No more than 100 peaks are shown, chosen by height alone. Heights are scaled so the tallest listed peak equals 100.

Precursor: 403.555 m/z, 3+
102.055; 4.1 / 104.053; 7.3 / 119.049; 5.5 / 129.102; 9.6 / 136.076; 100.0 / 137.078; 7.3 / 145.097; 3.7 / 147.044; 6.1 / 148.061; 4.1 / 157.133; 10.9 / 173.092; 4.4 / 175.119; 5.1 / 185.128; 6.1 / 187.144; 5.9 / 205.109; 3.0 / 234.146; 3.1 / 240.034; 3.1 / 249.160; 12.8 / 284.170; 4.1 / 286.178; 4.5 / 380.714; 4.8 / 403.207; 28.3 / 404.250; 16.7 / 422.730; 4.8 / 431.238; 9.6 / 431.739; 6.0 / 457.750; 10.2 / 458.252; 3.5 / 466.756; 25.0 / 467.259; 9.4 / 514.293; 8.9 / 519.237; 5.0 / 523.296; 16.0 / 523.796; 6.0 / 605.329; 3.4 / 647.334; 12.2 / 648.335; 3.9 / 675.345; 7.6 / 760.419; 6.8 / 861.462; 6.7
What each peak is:
y(1) +E 148.06
y(4) +KEN 519.24
y(5) +K 647.33
y(6) +I 760.42
y(6)++ 380.71
y(7) +T 861.46
y(7)++ 431.24
y(8)++ +A 466.76
y(9)++ +L 523.30
y(7)-NH3++ 422.73
y(8)-H2O++ 457.75
y(9)-H2O++ 514.29
a(2) 249.16
int AT-CO 145.10
int LA-CO 157.13
int AT 173.09
int LA 185.13
int LAT 286.18
E immonium 102.06
Y immonium 136.08
Y immonium 13C 137.08
y(7)++ 13C 431.74
y(8)-H2O++ 13C 458.25
y(8)++ 13C 467.26
y(9)++ 13C 523.80
y(5) 13C 648.34
Best candidate: YLATIKKENE
Estimated probability: 99%
PTMs: none | Molecular formula: C54H89N13O18 | Theoretical neutral mass: 1207.6449 Da | Matched intensity: 73% | Cleavages seen: 7 of 9 | Protein match: Transcriptional regulator (CPZ25_004535, A0A2A5TGD6) | Position in protein: 206-215 | Organism: Eubacterium maltosivorans

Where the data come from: The sample originates from Eubacterium maltosivorans. Sample details: material: cells; medium: basal medium with 2.5 g/L peptone and 2.5 g/L yeast extract; treatment: carnitine; dose: 20 mM; time: late exponential phase. Proteins were subjected to digestion with trypsin. Measured on Orbitrap Exploris 480 (HCD).